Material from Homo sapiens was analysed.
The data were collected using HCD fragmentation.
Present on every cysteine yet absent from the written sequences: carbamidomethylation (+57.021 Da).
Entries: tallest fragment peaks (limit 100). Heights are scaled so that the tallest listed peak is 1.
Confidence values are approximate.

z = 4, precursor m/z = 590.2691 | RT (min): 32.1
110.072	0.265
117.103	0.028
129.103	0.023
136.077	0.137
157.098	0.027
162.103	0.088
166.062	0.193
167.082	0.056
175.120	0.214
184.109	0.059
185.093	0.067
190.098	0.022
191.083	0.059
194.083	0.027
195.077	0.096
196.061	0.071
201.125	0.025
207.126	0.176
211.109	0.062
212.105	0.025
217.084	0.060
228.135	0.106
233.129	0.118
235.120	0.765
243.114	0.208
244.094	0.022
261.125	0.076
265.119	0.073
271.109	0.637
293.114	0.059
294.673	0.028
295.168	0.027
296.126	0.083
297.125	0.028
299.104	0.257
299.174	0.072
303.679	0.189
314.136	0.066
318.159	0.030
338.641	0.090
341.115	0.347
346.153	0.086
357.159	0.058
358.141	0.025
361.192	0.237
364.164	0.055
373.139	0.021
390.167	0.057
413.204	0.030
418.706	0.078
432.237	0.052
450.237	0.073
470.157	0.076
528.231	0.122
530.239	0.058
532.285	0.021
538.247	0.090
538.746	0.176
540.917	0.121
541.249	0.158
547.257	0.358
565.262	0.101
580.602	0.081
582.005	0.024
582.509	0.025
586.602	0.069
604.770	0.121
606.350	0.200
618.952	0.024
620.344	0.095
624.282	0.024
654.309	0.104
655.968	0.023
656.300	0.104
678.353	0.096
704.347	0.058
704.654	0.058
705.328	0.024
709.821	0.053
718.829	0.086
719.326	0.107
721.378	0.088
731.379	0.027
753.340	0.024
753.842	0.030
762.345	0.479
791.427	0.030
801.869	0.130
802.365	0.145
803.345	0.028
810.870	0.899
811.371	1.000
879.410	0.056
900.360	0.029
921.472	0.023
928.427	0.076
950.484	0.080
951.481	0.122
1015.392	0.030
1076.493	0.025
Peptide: NPYEPHPSEVDQEDDQFRR (0.99)
Elemental formula: C100H144N30O37; Theoretical neutral mass: 2357.0309 Da; Precursor error: +7.0 ppm; Explained intensity: 69%; Cleavages seen: 13 of 18; Source protein: Calpain-8 (CAPN8, A6NHC0); Location: 521-539
Peak assignments:
y1: 175.120
y4: 606.350
y4++: 303.679
y5: 721.378
y5++: 361.192
y6++: 418.706
y8++: 547.257
y9++: 604.770
y10++: 654.309
y11++: 718.829
y12++: 762.345
y13++: 810.870
y13+++: 540.917
y14++: 879.410
y14+++: 586.602
y15+++: 618.952
b2: 212.105
y4-NH3++: 295.168
y5-NH3: 704.347
y8-NH3: 1076.493
y8-H2O++: 538.247
y8-NH3++: 538.746
y11-H2O++: 709.821
y12-H2O++: 753.340
y13-H2O++: 801.869
y13-NH3++: 802.365
b2-NH3: 195.077
b3-H2O: 357.159
b3-NH3: 358.141
b11-H2O++: 624.282
a2: 184.109
PS-CO internal: 157.098
PS-H2O internal: 167.082
PS internal: 185.093
PH-CO internal: 207.126
SE internal: 217.084
PY-CO internal: 233.129
PH internal: 235.120
DQ internal: 244.094
PY internal: 261.125
YE-CO internal: 265.119
YE internal: 293.114
PSE-H2O internal: 296.126
PSE internal: 314.136
EPH-H2O internal: 346.153
EPH internal: 364.164
DQE internal: 373.139
PYE internal: 390.167
PSEV internal: 413.204
QFR internal: 432.237
PSEVD internal: 528.231
immonium H: 110.072
immonium Y: 136.077
y13+++ M+1: 541.249
y11++ M+1: 719.326
y12-H2O++ M+1: 753.842
y13++ M+1: 811.371